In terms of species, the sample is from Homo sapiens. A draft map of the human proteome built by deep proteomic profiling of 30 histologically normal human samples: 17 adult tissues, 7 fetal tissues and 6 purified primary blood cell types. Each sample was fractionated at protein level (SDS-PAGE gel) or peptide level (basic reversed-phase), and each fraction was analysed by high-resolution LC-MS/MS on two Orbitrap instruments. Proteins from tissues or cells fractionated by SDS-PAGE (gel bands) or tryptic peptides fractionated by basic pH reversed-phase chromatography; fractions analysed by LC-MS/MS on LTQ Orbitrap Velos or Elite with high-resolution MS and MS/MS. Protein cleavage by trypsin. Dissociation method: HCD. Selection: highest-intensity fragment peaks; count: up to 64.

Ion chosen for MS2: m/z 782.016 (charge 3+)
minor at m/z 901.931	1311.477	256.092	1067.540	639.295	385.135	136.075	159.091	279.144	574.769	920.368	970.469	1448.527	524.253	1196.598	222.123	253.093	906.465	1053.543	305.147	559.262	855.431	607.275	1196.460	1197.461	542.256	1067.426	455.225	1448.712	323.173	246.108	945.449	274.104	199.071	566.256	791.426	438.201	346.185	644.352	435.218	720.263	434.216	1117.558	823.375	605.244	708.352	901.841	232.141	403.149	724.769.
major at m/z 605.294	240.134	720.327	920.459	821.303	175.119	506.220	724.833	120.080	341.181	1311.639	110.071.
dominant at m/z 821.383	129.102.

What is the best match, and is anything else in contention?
{"[Gln->pyro-Glu]-QKTNSPAWHDEFVTDVC[Carbamidomethyl]NGR": "almost certain, 99%"}

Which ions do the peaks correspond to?
110.071 imm. H | 120.080 imm. F | 159.091 imm. W | 175.119 y1 | 222.123 b2-H2O | 232.141 y2 | 240.134 b2 | 323.173 b3-H2O | 341.181 b3 | 346.185 y3 | 438.201 b4-NH3 | 455.225 b4 | 506.220 y4 | 524.253 b5-H2O | 542.256 b5 | 574.769 b10 2+

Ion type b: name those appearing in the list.
b2, b3, b4, b5 and b10.

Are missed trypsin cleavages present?
1 altogether: after K2.